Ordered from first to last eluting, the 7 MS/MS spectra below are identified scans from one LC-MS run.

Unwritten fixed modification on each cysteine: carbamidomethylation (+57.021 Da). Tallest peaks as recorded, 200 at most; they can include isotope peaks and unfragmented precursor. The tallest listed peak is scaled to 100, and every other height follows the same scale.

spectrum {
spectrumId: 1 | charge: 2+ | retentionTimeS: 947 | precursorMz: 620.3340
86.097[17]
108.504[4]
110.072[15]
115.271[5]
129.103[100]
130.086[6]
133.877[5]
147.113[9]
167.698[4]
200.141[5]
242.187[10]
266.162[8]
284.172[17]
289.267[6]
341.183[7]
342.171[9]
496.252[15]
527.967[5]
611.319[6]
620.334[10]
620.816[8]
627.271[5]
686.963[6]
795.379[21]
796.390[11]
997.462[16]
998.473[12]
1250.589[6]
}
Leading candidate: IKTTPAMPDHK with an M+1 precursor
Conf.: 0.99
Competing matches: nothing close
Theoretical neutral mass: 1237.6489 Da
Bonds covered: 5 of 10
Fragment annotation:
  86.097 imm(L/I)
  110.072 imm(H)
  129.103 y1-H2O
  130.086 y1-NH3
  147.113 y1
  242.187 b2
  266.162 y2-H2O
  284.172 y2
  496.252 y4
  611.319 p-NH3^2+
  795.379 y7

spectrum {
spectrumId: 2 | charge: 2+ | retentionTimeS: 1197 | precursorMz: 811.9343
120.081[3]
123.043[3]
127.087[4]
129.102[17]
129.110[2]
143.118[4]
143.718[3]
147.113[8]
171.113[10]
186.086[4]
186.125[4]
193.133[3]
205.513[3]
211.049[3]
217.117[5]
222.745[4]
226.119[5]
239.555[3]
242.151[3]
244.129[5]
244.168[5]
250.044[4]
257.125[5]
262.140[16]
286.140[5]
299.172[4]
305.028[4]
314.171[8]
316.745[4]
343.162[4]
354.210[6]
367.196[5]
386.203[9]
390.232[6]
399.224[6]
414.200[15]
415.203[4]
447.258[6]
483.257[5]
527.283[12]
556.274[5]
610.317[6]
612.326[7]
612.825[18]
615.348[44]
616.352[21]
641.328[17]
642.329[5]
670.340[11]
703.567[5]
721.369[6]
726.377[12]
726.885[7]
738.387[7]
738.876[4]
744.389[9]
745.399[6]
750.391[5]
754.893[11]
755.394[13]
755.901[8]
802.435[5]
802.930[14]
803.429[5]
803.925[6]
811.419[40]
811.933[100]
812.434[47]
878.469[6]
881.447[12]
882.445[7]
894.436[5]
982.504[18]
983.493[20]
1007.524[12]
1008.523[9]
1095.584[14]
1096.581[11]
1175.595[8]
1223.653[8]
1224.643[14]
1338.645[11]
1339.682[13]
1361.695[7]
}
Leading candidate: IGIDGALTHEPAGKDK with an M+1 precursor
Conf.: 0.99
Competing matches: nothing close
Theoretical neutral mass: 1620.8471 Da
Bonds covered: 13 of 15
Fragment annotation:
  129.102 y1-H2O
  143.118 a2
  147.113 y1
  171.113 b2
  186.125 internal-GK
  226.119 internal-PAG
  242.151 internal-GAL
  244.129 y2-H2O
  262.140 y2
  286.140 internal-GID
  343.162 internal-GIDG
  390.232 y3
  399.224 b4
  447.258 y4
  527.283 b6
  612.326 y12^2+
  612.825 y12^2+ isotope
  615.348 y6
  616.352 y6 isotope
  726.377 y14^2+
  726.885 y14^2+ isotope
  738.387 b15^2+
  744.389 y7
  745.399 y7 isotope
  754.893 y15^2+
  755.394 y15^2+ isotope
  755.901 y15^2+ 2nd isotope
  802.435 p-H2O^2+
  802.930 p-NH3^2+
  803.429 p-NH3^2+ isotope
  803.925 p-NH3^2+ 2nd isotope
  878.469 b9
  881.447 y8
  882.445 y8 isotope
  982.504 y9
  1007.524 b10
  1008.523 b10 isotope
  1095.584 y10
  1096.581 y10 isotope
  1175.595 b12
  1223.653 y12
  1338.645 y13

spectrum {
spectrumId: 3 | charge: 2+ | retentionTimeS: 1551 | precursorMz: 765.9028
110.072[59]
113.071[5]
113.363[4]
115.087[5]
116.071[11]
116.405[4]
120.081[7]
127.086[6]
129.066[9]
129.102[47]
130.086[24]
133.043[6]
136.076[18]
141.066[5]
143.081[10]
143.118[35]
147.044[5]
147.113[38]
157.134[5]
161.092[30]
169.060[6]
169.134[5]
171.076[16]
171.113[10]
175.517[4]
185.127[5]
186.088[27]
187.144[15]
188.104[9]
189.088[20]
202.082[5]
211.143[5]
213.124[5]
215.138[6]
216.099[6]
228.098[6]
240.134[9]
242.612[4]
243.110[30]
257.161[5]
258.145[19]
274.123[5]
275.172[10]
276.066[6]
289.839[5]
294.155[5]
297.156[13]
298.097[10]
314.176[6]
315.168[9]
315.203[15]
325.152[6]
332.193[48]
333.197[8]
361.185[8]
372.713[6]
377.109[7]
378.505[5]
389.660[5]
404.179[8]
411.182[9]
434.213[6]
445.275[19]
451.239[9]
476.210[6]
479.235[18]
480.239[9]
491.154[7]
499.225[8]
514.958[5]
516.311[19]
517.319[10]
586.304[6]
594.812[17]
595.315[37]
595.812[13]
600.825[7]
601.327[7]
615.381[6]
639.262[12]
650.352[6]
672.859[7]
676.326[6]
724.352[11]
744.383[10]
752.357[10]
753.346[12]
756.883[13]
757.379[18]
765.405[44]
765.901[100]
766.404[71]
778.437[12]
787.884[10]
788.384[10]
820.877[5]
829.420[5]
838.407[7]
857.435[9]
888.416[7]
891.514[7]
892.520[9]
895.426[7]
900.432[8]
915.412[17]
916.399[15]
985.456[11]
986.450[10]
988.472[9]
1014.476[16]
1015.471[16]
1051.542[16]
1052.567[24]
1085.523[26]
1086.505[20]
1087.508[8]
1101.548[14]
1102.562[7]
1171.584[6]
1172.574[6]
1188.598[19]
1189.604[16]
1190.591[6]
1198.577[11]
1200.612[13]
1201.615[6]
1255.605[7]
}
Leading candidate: GQGVHCIYVAIGQK with an M+1 precursor
Conf.: 0.99
Competing matches: nothing close
Theoretical neutral mass: 1528.7820 Da
Bonds covered: 12 of 13
Fragment annotation:
  110.072 imm(H)
  129.102 y1-H2O
  130.086 y1-NH3
  133.043 imm(C(cam))
  136.076 imm(Y)
  143.118 internal-VA-CO
  147.113 y1
  157.134 internal-AI-CO
  169.060 b2-NH3
  171.113 internal-VA
  185.127 internal-AI
  186.088 b2
  243.110 b3
  257.161 y2-H2O
  258.145 y2-NH3
  274.123 internal-CI
  275.172 y2
  294.155 internal-GVH
  298.097 internal-HC
  315.168 y3-NH3
  325.152 b4-NH3
  332.193 y3
  333.197 y3 isotope
  411.182 internal-HCI
  445.275 y4
  451.239 a5
  479.235 b5
  480.239 b5 isotope
  499.225 b9-NH3^2+
  516.311 y5
  517.319 y5 isotope
  586.304 y10-NH3^2+
  594.812 y10^2+
  595.315 y10^2+ isotope
  595.812 y10^2+ 2nd isotope
  615.381 y6
  639.262 b6
  672.859 y12^2+
  724.352 a7
  752.357 b7
  756.883 p-NH3^2+
  757.379 p-NH3^2+ isotope
  778.437 y7
  891.514 y8
  892.520 y8 isotope
  915.412 b8
  1014.476 b9
  1015.471 b9 isotope
  1051.542 y9
  1085.523 b10
  1171.584 y10-NH3
  1188.598 y10
  1189.604 y10 isotope
  1198.577 b11
  1255.605 b12

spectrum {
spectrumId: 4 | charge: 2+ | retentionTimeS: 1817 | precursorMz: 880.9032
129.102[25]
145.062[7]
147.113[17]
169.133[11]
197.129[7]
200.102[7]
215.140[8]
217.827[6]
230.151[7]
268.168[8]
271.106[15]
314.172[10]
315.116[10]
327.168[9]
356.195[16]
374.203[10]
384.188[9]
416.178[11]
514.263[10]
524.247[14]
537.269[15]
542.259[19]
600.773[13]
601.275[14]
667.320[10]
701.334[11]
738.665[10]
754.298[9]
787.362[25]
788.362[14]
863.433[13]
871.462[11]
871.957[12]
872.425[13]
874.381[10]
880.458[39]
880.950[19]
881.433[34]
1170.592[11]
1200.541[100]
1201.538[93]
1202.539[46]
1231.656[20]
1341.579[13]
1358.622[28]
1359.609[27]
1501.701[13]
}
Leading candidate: GSGSIGTPGCVSYNFEK with an M+1 precursor
Conf.: 0.90
Competing matches: nothing close
Theoretical neutral mass: 1758.7883 Da
Bonds covered: 7 of 16
Fragment annotation:
  129.102 y1-H2O
  145.062 b2
  147.113 y1
  271.106 b4-H2O
  315.116 internal-PGC
  384.188 b5-H2O
  537.269 y4
  542.259 b7-H2O
  600.773 y10^2+
  601.275 y10^2+ isotope
  787.362 y6
  788.362 y6 isotope
  874.381 b10
  1200.541 y10
  1201.538 y10 isotope
  1202.539 y10 2nd isotope
  1341.579 y12-NH3
  1358.622 y12

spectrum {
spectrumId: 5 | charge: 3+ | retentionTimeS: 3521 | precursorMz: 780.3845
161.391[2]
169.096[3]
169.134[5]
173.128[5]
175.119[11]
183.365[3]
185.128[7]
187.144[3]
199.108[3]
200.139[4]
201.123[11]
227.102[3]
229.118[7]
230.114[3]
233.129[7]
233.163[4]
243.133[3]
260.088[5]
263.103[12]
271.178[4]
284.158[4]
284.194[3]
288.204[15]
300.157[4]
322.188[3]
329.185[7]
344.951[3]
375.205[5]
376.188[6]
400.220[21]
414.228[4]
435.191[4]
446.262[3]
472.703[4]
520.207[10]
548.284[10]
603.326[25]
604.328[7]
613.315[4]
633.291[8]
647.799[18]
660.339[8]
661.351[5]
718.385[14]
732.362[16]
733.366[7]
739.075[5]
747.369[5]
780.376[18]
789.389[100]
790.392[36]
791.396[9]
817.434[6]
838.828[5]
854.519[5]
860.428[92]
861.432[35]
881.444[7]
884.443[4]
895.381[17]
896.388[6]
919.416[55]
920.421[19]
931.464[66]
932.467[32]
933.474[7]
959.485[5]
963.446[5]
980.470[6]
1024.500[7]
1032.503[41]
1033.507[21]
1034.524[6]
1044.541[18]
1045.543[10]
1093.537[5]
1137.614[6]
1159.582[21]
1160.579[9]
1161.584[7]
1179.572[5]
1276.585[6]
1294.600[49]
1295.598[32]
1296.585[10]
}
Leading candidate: KAEAPYSGDIFDLAAGEWELR with an M+1 precursor
Conf.: 0.99
Competing matches: nothing close
Theoretical neutral mass: 2337.1277 Da
Bonds covered: 16 of 20
Fragment annotation:
  169.096 internal-AP
  175.119 y1
  185.128 internal-LA
  200.139 b2
  201.123 internal-DI-CO
  229.118 internal-DI
  243.133 internal-EL
  260.088 internal-SGD
  263.103 internal-FD
  271.178 y2-NH3
  288.204 y2
  300.157 internal-DLA
  329.185 b3
  376.188 internal-DIF
  400.220 b4
  520.207 internal-PYSGD
  603.326 y4
  604.328 y4 isotope
  633.291 internal-PYSGDI
  647.799 b12^2+
  660.339 b6
  732.362 y5
  733.366 y5 isotope
  747.369 b7
  789.389 y6
  790.392 y6 isotope
  791.396 y6 2nd isotope
  860.428 y7
  861.432 y7 isotope
  919.416 b9
  920.421 b9 isotope
  931.464 y8
  932.467 y8 isotope
  933.474 y8 2nd isotope
  1032.503 b10
  1033.507 b10 isotope
  1044.541 y9
  1045.543 y9 isotope
  1159.582 y10
  1160.579 y10 isotope
  1161.584 y10 2nd isotope
  1179.572 b11
  1276.585 b12-H2O
  1294.600 b12
  1295.598 b12 isotope

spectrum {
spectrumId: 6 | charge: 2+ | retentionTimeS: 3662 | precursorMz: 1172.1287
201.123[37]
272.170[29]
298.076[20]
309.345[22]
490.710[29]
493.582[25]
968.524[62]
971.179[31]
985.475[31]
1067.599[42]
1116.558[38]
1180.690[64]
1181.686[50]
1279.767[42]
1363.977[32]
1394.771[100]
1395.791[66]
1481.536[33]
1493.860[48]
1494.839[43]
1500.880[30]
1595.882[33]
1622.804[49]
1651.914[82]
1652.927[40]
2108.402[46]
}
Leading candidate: EVVDTFGTVDVLVNNAGINIPR with an M+1 precursor
Conf.: 0.90
Competing matches: nothing close
Theoretical neutral mass: 2341.2278 Da
Bonds covered: 8 of 21
Fragment annotation:
  201.123 a2
  272.170 y2
  968.524 y9
  1067.599 y10
  1180.690 y11
  1181.686 y11 isotope
  1279.767 y12
  1394.771 y13
  1493.860 y14
  1651.914 y16
  1652.927 y16 isotope

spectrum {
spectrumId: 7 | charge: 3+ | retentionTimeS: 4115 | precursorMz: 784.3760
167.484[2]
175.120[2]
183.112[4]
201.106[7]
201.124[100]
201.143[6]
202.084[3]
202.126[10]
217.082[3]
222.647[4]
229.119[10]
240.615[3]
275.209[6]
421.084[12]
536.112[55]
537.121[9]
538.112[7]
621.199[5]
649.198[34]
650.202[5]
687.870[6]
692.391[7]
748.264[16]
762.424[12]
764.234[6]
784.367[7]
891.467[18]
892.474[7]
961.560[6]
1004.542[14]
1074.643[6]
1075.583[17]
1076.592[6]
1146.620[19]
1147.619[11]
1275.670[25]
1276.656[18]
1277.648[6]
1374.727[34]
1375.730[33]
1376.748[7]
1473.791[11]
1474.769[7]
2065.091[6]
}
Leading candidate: ICTDCDLVVEAAIENMEIKK
Conf.: 0.90
Competing matches: nothing close
Theoretical neutral mass: 2350.1219 Da
Precursor error: -6.7 ppm
Bonds covered: 9 of 19
Fragment annotation:
  275.209 y2
  687.870 y12^2+
  762.424 y6
  891.467 y7
  892.474 y7 isotope
  1004.542 y8
  1075.583 y9
  1076.592 y9 isotope
  1146.620 y10
  1147.619 y10 isotope
  1275.670 y11
  1374.727 y12
  1375.730 y12 isotope
  1473.791 y13

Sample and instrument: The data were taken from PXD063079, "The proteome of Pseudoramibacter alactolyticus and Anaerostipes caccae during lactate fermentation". The study covers Anaerostipes caccae and Pseudoramibacter alactolyticus. Sample conditions: material: cells; time: mid-exponential phase. Peptides were produced with trypsin as the protease. Acquisition details: instrument Q Exactive, fragmentation HCD.